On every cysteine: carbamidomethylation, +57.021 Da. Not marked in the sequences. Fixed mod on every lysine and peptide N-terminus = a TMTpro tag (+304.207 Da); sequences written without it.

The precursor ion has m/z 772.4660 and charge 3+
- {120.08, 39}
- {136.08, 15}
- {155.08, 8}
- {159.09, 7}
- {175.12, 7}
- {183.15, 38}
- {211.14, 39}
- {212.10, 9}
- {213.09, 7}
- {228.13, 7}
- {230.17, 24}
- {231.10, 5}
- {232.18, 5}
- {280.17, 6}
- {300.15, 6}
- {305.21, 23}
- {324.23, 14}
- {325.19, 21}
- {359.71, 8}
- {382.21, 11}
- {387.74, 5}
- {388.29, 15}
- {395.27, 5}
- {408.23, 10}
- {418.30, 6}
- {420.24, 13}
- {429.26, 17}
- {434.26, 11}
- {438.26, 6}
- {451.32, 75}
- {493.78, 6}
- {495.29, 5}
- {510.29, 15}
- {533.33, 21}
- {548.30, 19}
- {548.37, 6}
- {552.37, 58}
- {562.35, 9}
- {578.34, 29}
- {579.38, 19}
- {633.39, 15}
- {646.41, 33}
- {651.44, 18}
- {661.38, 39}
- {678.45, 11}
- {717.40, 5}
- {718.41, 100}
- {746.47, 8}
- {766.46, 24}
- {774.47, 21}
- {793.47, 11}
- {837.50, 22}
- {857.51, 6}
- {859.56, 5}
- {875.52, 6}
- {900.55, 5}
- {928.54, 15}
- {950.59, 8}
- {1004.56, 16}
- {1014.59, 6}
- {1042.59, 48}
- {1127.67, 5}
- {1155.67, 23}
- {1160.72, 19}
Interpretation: EGGLGPLNIPLLADVTK, 99%
PTMs: only the fixed ones
Theoretical neutral mass: 2314.3757 Da
Error: +0.2 ppm
Intensity explained: 62%
Bond coverage: 13 of 16
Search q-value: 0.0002
Protein's organism: Mus musculus
Precursor neutral mass: 2314.376 Da
Order taken from the database: P6-L7, P10-L11
What each peak is:
155.08: int. GP
183.15: int. PL-CO
211.14: int. PL
228.13: int. LN
300.15: int. LAD
305.21: whole tag
324.23: int. IPL
325.19: int. PLN
382.21: int. GPLN
395.27: int. PLLA
434.26: b1
451.32: y1
510.29: int. PLLAD
548.30: b3
552.37: y2
633.39: a4
651.44: y3
661.38: b4
718.41: b5
766.46: y4
837.50: y5
900.55: a7
928.54: b7
950.59: y6
1014.59: a8
1042.59: b8
1127.67: a9
1155.67: b9
1160.72: y8

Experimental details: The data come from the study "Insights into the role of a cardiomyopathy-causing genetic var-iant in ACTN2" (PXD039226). This one is from Mus musculus. The study asks how the cardiomyopathy-causing Actn2 p.Met228Thr missense variant affects the developing heart, using homozygous mouse embryos, which die before birth. Ventricles from wild-type and homozygous E15.5 embryos (6 per group) were compared by TMT-labelled quantitative proteomics, multiplexed in a single run. E15.5 ventricular samples prepared and TMTpro 16-plex labelled with the EasyPep mini MS sample prep kit; LC-MS/MS on a Q Exactive HF; Proteome Discoverer 2.2 search against UniProt at 5% FDR. Proteolysis: trypsin. Mass spectrometer: Q Exactive HF.